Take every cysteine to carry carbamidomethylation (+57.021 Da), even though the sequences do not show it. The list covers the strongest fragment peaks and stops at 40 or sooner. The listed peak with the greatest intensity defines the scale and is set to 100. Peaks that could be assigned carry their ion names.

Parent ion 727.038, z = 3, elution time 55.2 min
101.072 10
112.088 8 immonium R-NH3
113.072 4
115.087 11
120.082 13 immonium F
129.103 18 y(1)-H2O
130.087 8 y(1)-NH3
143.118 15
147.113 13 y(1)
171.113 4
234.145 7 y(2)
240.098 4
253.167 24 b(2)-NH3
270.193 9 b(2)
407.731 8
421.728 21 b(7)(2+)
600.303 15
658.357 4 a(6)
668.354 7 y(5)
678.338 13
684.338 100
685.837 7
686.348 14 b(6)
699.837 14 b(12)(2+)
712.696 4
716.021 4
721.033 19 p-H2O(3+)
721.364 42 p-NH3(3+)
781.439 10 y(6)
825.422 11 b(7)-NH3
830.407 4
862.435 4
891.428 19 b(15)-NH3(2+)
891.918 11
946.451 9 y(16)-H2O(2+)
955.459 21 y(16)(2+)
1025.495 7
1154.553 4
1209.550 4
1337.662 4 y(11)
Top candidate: IRETGERPSNEEIMRFSK, probable, 90%
Molecular formula: C91H151N29O31S; Theoretical neutral mass: 2178.0852 Da; Cleavages seen: 7 of 17; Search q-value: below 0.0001; Source protein: Mitochondrial proton/calcium exchanger protein (Letm1, Q9Z2I0); Residues whose order the peaks leave open: I1-R2, E3-E6, P8-E12, M14-F16

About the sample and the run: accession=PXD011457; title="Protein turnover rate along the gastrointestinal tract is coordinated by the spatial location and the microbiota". The origin of the sample is Mus musculus. The protein sample was treated with trypsin for digestion. Precursor fragmentation: HCD.